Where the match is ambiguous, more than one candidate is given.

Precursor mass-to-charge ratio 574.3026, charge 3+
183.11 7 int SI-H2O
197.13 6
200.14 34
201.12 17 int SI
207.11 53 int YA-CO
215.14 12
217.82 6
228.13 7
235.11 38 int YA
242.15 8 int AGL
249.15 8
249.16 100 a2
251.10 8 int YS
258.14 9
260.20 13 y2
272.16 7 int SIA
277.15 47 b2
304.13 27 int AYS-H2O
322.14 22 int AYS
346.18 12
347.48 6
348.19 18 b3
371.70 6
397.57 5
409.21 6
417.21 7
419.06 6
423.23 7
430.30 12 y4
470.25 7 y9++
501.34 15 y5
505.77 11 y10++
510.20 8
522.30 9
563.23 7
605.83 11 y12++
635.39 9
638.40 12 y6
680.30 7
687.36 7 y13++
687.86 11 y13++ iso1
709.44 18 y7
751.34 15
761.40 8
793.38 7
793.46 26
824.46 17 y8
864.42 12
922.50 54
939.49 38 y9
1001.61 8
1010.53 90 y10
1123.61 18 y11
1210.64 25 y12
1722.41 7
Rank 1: IYAYSIADDAHAGLLK [99%]
Modified residues: none
Formula: C79H121N19O24
Monoisotopic mass: 1719.8832 Da
Matched intensity: 68%
Source protein: Type III restriction system endonuclease, putative (CT1161, Q8KD93)
Protein's organism: Chlorobaculum tepidum
Observed mass: 1719.886 Da
Residues whose order the peaks leave open: I1-Y2, G13-L14, L15-K16

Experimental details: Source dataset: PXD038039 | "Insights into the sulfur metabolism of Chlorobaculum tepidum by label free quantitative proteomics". organism=Chlorobaculum tepidum TLS. The sample: material: whole cell lysate; time: 20 hours post incubation. Protease used: trypsin. Fragmentation mode: HCD.